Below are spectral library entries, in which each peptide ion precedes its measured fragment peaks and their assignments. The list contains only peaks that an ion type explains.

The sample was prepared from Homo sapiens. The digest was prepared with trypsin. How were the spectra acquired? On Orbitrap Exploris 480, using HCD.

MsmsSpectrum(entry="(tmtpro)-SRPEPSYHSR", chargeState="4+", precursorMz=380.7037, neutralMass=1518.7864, ms2={399.211: (12, "y3"), 387.726: (16, "b4++"), 305.215: (8, "tag ion"), 274.678: (6, "b2++"), 262.151: (16, "y2"), 200.109: (7, "y3++"), 175.119: (56, "y1"), 158.093: (11, "y1-NH3"), 136.076: (26, "Y immonium"), 112.087: (11, "R-NH3 immonium"), 110.071: (100, "H immonium")})
Assignment confidence: 99%